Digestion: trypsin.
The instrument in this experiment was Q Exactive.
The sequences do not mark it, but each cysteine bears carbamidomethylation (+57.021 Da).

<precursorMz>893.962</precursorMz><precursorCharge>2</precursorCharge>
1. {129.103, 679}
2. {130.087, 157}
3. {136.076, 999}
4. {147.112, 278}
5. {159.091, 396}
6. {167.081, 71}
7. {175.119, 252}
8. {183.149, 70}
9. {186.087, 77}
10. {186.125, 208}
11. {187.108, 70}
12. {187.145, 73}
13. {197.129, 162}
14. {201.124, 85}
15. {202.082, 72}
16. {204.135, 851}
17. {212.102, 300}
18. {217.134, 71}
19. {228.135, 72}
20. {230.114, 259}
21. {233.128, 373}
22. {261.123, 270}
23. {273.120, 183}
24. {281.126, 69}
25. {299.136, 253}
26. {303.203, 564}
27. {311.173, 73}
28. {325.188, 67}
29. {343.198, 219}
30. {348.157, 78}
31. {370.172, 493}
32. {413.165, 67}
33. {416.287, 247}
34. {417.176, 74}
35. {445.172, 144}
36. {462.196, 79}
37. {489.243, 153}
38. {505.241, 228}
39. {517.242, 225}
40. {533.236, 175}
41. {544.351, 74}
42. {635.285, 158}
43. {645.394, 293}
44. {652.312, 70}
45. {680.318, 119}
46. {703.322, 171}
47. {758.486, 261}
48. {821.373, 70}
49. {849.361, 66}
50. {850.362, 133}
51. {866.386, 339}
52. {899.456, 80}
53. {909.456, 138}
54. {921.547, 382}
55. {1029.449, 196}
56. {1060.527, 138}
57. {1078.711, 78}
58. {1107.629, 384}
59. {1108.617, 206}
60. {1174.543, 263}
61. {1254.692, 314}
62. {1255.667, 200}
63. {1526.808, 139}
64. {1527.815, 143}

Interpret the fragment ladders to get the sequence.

Precursor m/z 893.962, charge 2+, neutral mass 1785.909 Da.

Reading from the C-terminal end, the y series starts at water plus a proton (19.018):
y1 147.112: +128.094 = K
y2 204.135: +57.023 = G
y3 303.203: +99.068 = V
y4 416.287: +113.084 = L/I
y5 544.351: +128.064 = Q
y6 645.394: +101.043 = T
y7 758.486: +113.092 = L/I
y8 921.547: +163.061 = Y
y9 1107.629: +186.082 = W
y10 1254.692: +147.063 = F
y ion 1526.808: +272.116 = an unresolved gap
Interval from the last y ion to the full peptide (MH+): 260.11 = possibly L/I + M(+15.99), or P + Y (order not shown)

Take a proton (1.007) as the start and read the b series from the N-terminus:
b2 261.123: +260.116 = possibly L/I + M(+15.99), or P + Y (order not shown)
b3 348.157: +87.034 = S
b4 462.196: +114.039 = N
b5 533.236: +71.040 = A
b7 866.386: +333.150 = possibly F + W (order not shown)
b8 1029.449: +163.063 = Y

What the steps support is {260.116}SNAFWYLTQLVGK; they leave the rest open. L = Leu or Ile.

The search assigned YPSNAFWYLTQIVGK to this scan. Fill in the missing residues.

260.116 Da is YP, whose residues add up to 260.116.
The peptide's calculated mass is 1785.909 Da.

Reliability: 99%
Interpreted peaks:
y1-H2O	129.103
y1-NH3	130.087
imm. Y	136.076
y1	147.112
imm. W	159.091
NA internal	186.087
y2-H2O	186.125
y2-NH3	187.108
SN internal	202.082
y2	204.135
TQ-H2O internal	212.102
TQ internal	230.114
a2	233.128
b2	261.123
SNA internal	273.120
PSN-H2O internal	281.126
PSN internal	299.136
y3	303.203
LTQ-H2O internal	325.188
LTQ internal	343.198
b3	348.157
PSNA internal	370.172
y4	416.287
b4-NH3	445.172
b4	462.196
a5	505.241
PSNAF internal	517.242
b5	533.236
y5	544.351
y6	645.394
PSNAFW internal	703.322
y7	758.486
b7-NH3	849.361
b7	866.386
y8	921.547
b8	1029.449
y9	1107.629
y10	1254.692
y13	1526.808
y13 13C	1527.815